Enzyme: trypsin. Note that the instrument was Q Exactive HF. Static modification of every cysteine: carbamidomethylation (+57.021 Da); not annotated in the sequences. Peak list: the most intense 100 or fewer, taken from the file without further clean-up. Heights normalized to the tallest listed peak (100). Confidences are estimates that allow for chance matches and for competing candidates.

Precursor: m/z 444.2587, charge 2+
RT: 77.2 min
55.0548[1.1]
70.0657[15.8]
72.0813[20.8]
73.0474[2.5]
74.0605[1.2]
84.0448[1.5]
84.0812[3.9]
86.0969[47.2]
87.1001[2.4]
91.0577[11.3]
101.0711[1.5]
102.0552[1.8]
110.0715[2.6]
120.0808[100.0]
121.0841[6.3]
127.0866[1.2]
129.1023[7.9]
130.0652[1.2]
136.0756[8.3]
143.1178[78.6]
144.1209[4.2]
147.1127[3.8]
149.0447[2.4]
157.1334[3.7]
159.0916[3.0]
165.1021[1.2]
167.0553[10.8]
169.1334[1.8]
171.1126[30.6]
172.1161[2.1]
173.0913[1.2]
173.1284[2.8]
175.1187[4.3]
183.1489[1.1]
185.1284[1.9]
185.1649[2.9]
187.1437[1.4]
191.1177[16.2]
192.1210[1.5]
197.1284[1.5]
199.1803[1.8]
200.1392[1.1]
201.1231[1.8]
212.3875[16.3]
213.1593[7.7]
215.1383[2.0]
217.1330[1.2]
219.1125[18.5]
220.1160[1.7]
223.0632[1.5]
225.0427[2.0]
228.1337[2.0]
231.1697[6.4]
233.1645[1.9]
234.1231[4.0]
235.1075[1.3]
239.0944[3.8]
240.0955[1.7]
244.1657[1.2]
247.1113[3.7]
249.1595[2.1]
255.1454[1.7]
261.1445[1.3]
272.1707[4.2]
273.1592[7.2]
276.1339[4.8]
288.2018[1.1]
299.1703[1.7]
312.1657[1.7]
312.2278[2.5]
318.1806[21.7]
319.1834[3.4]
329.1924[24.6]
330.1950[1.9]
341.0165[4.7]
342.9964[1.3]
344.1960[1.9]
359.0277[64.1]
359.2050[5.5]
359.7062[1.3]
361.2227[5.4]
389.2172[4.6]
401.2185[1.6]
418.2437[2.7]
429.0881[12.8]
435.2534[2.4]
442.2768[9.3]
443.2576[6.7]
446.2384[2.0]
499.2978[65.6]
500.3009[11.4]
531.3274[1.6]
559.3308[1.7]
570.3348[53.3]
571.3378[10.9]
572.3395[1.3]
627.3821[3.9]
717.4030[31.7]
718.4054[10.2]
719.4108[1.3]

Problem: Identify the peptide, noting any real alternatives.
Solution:
1. GLFAGLGPR | 0.99

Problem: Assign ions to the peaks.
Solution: 120.0808 [imm(F)], 143.1178 [a2+], 499.2978 [y5+], 570.3348 [y6+], 86.0969 [imm(L/I)], 717.4030 [y7+], 171.1126 [b2+], 329.1924 [y3+], 318.1806 [b3+], 219.1125 [internal FA], 191.1177 [internal FA-CO], 70.0657 [imm(P)], 500.3009 [y5+ M+1], 571.3378 [y6+ M+1], 718.4054 [y7+ M+1], 442.2768 [y4+], 121.0841 [imm(F) M+1], 359.2050 [y7++], 361.2227 [a4+], 276.1339 [internal FAG], 389.2172 [b4+], 175.1187 [y1+], 272.1707 [y2+], 144.1209 [a2+ M+1], 319.1834 [b3+ M+1], 418.2437 [a5+], 435.2534 [precursor-H2O++], 87.1001 [imm(L/I) M+1], 172.1161 [b2+ M+1], 228.1337 [internal GLG], 446.2384 [b5+], 330.1950 [y3+ M+1], 220.1160 [internal FA M+1], 312.1657 [y3-NH3+], 255.1454 [y2-NH3+], 299.1703 [internal AGLG], 192.1210 [internal FA-CO M+1], 359.7062 [y7++ M+1], 719.4108 [y7+ M+2], 572.3395 [y6+ M+2]

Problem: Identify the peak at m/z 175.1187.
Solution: m/z 175.1187 corresponds to y1+, i.e. the last residue (R), charge 1+.

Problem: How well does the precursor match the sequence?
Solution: Error in ppm: +0.4 (calculated m/z 444.2585).

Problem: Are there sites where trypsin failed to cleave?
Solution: There are none.

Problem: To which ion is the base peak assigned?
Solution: The peak at m/z 120.0808 is the ion imm(F), which here means the immonium ion of phenylalanine.